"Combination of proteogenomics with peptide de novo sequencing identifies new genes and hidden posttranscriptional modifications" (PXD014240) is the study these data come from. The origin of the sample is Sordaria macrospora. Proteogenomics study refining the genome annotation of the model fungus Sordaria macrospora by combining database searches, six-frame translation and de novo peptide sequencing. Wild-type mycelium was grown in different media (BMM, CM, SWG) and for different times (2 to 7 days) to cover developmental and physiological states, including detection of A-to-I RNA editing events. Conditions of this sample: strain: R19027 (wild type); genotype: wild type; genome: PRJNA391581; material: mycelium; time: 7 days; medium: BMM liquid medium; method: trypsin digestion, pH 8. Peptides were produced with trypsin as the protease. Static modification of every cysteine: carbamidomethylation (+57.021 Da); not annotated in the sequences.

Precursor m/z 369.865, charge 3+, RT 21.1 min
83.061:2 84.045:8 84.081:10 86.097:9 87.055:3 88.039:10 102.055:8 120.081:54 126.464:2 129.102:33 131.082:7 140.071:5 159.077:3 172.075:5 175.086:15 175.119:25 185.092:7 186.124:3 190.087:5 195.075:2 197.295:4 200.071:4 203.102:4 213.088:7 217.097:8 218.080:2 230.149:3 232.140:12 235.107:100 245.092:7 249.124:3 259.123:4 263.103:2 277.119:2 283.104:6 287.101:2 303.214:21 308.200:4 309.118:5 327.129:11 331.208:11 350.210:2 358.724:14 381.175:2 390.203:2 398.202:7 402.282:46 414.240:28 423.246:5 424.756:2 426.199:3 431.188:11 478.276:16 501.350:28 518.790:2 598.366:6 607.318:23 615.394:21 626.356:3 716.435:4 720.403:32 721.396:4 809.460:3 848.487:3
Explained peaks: 175.119 y1 +R | 303.214 y2 +K | 402.282 y3 +V | 501.350 y4 +V | 615.394 y5 +N | 308.200 y5 2+ | 716.435 y6 +T | 358.724 y6 2+ | 423.246 y7 2+ +E | 263.103 b2 +DF | 598.366 y5-NH3 | 350.210 y6-NH3 2+ | 414.240 y7-H2O 2+ | 245.092 b2-H2O | 88.039 a1 | 235.107 a2 | 249.124 internal-FE-CO | 277.119 internal-FE | 84.045 imm E-H2O | 84.081 imm K-NH3 | 87.055 imm N | 102.055 imm E | 120.081 imm F
Potential peptides:
* DFETNVVKR	0.99
Intensity explained: 58%
Bond coverage: 7 of 8
Protein: PH domain-containing protein (SMACR_06313, A0A8S9A2Y7)
Measured neutral mass: 1106.573 Da
Order not shown by the fragments: D1-F2
Apparently also in the isolation window: ASTKLEFVGR [z=3] - 159.077 b2 | 232.140 y2 | 331.208 y3 | 478.276 y4 | 607.318 y5 | 720.403 y6